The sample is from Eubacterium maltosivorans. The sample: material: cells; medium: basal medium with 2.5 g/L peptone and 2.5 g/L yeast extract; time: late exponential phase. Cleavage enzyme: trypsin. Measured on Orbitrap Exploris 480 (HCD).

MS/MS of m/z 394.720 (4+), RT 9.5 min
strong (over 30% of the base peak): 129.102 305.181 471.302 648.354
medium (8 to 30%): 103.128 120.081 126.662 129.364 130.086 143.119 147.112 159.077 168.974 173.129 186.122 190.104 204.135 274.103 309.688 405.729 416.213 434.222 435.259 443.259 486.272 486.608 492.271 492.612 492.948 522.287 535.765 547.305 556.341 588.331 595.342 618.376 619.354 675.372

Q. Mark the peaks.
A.
y(1)-H2O	129.102
y(6)	648.354
y(3)	305.181
y(4)	434.222
y(4)-H2O	416.213
y(10)-H2O(2+)	522.287
b(3)	274.103
y(5)	547.305
y(11)(2+)	595.342
y(2)	204.135
y(1)	147.112
y(14)(3+)	492.271
b(2)	159.077
y(2)-H2O	186.122
int KEGK	443.259
y(1)-NH3	130.086

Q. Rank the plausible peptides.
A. TGDLKEGKVTLETGK
Reliability: 99%
Alternatives: none in contention

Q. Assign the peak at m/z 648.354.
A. m/z 648.354 is labelled y(6), which refers to the last 6 residues (TLETGK), charge 1+.

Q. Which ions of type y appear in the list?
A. y1, y2, y3, y4, y5, y6, y11 and y14.

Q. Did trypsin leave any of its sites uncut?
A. Missed cleavages: 2; C-terminal to K5 and K8.

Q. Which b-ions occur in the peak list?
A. b2 and b3.